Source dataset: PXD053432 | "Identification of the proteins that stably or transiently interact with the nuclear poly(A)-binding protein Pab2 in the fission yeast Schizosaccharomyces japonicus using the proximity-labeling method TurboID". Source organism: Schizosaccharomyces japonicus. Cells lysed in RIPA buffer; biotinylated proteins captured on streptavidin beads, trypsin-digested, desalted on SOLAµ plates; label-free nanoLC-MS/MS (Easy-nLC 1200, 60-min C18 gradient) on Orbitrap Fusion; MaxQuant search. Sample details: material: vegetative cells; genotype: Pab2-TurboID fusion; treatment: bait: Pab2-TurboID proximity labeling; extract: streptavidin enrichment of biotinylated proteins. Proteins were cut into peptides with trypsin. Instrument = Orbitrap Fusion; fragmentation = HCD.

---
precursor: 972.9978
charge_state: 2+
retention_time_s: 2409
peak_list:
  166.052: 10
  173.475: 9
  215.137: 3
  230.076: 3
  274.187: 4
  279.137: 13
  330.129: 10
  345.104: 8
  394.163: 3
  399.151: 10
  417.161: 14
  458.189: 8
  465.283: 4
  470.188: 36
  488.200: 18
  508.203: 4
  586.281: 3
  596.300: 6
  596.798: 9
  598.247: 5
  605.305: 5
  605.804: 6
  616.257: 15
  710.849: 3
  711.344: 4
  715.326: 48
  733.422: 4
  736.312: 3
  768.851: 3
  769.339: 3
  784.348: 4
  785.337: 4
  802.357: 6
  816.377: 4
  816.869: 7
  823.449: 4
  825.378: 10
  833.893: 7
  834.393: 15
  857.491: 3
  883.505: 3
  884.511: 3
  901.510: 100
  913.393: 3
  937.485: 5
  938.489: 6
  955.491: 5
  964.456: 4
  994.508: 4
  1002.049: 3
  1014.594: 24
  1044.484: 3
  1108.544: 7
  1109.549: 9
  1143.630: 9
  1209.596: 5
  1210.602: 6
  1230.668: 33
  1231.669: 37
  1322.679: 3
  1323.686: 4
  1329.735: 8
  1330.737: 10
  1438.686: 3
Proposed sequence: [Acetyl]-SAESAQVSELPAGTTTVVR [high, 99%]
PTMs: acetylation on the N-terminus
Elemental formula: C81H137N23O32
Explained intensity: 65%
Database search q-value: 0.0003
Protein's organism: Schizosaccharomyces japonicus
Measured neutral mass: 1943.981 Da
Residues the ladder does not order: S1-E3, P11-A12, G13-V17, V18-R19
Peaks accounted for: 274.187 (y2) | 733.422 (y7) | 901.510 (y9) | 1014.594 (y10) | 1143.630 (y11) | 1230.668 (y12) | 1329.735 (y13) | 330.129 (b3) | 417.161 (b4) | 488.200 (b5) | 616.257 (b6) | 715.326 (b7) | 802.357 (b8) | 1044.484 (b10) | 883.505 (y9-H2O) | 399.151 (b4-H2O) | 470.188 (b5-H2O) | 598.247 (b6-H2O) | 784.348 (b8-H2O) | 785.337 (b8-NH3) | 913.393 (b9-H2O) | 884.511 (y9-H2O iso1) | 1231.669 (y12 iso1) | 1330.737 (y13 iso1)